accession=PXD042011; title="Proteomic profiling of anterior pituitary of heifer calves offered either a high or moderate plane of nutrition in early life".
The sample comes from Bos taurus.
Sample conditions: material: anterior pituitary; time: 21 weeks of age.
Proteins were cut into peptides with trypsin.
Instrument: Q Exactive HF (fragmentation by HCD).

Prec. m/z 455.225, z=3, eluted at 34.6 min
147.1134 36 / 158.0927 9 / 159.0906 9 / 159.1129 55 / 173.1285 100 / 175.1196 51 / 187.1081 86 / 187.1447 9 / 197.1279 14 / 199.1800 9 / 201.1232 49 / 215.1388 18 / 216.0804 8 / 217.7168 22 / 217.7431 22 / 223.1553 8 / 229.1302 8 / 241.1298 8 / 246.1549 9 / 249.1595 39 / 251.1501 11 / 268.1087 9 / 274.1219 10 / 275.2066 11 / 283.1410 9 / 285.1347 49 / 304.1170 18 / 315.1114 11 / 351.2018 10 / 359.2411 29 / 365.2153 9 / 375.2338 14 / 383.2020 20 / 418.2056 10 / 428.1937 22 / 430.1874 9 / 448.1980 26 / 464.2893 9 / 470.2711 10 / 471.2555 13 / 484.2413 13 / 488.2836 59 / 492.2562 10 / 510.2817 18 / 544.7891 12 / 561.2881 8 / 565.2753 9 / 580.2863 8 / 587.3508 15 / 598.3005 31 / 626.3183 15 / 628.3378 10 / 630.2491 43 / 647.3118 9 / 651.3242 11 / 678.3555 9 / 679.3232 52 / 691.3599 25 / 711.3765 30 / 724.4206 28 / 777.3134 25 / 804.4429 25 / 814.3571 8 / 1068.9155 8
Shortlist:
#1 ERNDDFVEIAR 99%
Modified residues: none | Formula: C57H90N18O21 | Monoisotopic mass: 1362.6528 Da | Intensity explained: 21% | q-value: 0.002 | Order not shown by the fragments: E1-D5
Ions assigned:
147.1134 36 (?) / 158.0927 9 (y1-NH3) / 159.0906 9 (?) / 159.1129 55 (?) / 173.1285 100 (?) / 175.1196 51 (y1) / 187.1081 86 (?) / 187.1447 9 (?) / 197.1279 14 (?) / 199.1800 9 (?) / 201.1232 49 (?) / 215.1388 18 (?) / 216.0804 8 (?) / 217.7168 22 (?) / 217.7431 22 (?) / 223.1553 8 (?) / 229.1302 8 (y2-NH3) / 241.1298 8 (?) / 246.1549 9 (y2) / 249.1595 39 (?) / 251.1501 11 (?) / 268.1087 9 (?) / 274.1219 10 (?) / 275.2066 11 (?) / 283.1410 9 (?) / 285.1347 49 (?) / 304.1170 18 (?) / 315.1114 11 (?) / 351.2018 10 (?) / 359.2411 29 (y3) / 365.2153 9 (?) / 375.2338 14 (?) / 383.2020 20 (?) / 418.2056 10 (?) / 428.1937 22 (?) / 430.1874 9 (b7-NH3²⁺) / 448.1980 26 (?) / 464.2893 9 (?) / 470.2711 10 (y4-H2O) / 471.2555 13 (y4-NH3) / 484.2413 13 (?) / 488.2836 59 (y4) / 492.2562 10 (?) / 510.2817 18 (?) / 544.7891 12 (?) / 561.2881 8 (?) / 565.2753 9 (?) / 580.2863 8 (?) / 587.3508 15 (y5) / 598.3005 31 (?) / 626.3183 15 (?) / 628.3378 10 (?) / 630.2491 43 (b5) / 647.3118 9 (?) / 651.3242 11 (?) / 678.3555 9 (?) / 679.3232 52 (?) / 691.3599 25 (?) / 711.3765 30 (?) / 724.4206 28 (?) / 777.3134 25 (b6) / 804.4429 25 (?) / 814.3571 8 (?) / 1068.9155 8 (?)